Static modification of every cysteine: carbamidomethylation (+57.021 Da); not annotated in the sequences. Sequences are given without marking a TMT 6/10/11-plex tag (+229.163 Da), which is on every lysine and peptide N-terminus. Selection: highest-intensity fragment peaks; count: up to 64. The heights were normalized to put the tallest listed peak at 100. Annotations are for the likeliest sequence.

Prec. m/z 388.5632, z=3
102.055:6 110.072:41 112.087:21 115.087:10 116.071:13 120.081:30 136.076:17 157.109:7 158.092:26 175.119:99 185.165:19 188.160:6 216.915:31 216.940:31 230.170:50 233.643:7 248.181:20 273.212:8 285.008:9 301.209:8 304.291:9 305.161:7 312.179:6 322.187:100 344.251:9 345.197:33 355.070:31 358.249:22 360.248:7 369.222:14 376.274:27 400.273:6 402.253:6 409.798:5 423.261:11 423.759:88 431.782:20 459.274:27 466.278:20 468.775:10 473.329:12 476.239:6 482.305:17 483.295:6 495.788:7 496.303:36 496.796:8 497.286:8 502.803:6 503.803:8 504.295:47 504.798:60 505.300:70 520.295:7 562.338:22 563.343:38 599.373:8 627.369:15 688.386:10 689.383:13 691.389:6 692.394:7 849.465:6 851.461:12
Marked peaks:
- 175.119: y(1) +R
- 369.222: y(3) +PP
- 466.278: y(4) +P
- 233.643: y(4)^2
- 301.209: b(1) +A
- 402.253: b(2) +T
- 459.274: b(3) +G
- 627.369: b(5) +PA
- 157.109: y(1)-H2O
- 158.092: y(1)-NH3
- 520.295: y(5)-NH3
- 688.386: y(7)-NH3
- 273.212: a(1)
- 599.373: a(5)
- 112.087: Imm-R-NH3
- 230.170: intact tag
Proposed sequence: ATGPAAPPPR
Chance of being right: 0.99
Alternative assignments: none
Modified residues: only the fixed ones | Chemical formula: C49[13C]4H87N14[15N]O14 | Neutral mass: 1162.668 Da

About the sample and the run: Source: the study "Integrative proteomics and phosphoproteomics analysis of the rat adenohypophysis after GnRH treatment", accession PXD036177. The sample analysed here came from Rattus norvegicus. The sample: material: adenohypophysis; multiplexed conditions: negative control and GnRH (gonadorelin) treated. The proteins underwent trypsin digestion. Fragmentation by HCD; spectra measured on Q Exactive HF.